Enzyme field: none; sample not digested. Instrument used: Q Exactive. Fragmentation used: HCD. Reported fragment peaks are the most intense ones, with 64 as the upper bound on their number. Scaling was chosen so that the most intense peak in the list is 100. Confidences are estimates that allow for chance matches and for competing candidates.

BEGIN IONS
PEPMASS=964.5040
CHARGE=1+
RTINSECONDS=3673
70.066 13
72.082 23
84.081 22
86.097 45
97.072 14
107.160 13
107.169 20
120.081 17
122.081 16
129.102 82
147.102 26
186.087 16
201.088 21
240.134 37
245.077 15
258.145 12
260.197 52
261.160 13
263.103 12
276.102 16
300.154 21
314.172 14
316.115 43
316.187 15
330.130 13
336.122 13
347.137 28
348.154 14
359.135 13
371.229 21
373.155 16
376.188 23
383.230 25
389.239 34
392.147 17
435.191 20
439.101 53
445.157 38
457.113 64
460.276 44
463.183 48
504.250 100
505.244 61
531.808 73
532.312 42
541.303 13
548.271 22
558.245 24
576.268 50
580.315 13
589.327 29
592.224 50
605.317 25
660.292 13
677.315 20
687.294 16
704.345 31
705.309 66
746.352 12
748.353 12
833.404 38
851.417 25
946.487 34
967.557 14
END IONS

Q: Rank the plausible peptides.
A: IFDEAEKL (confidence 90%)

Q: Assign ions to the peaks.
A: {"y(2)+": 260.197, "y(3)+": 389.239, "y(4)+": 460.276, "y(6)+": 704.345, "y(7)+": 851.417, "b(2)+": 261.160, "b(3)+": 376.188, "b(5)+": 576.268, "b(6)+": 705.309, "b(7)+": 833.404, "y(3)-H2O+": 371.229, "b(6)-H2O+": 687.294, "a(5)+": 548.271, "a(6)+": 677.315, "prec-H2O+": 946.487, "int DEA": 316.115, "int EAE": 330.130, "int FDE": 392.147, "int DEAE": 445.157, "int FDEA": 463.183, "immonium K-NH3": 84.081, "immonium L/I": 86.097, "immonium F": 120.081}

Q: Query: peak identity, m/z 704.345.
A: The peak at m/z 704.345 is the ion y(6)+, which here means the last 6 residues (DEAEKL), charge 1+.

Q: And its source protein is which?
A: Torsin-3A (TOR3A, Q9H497), residues 233 to 240.

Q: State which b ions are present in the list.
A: b2, b3, b5, b6 and b7.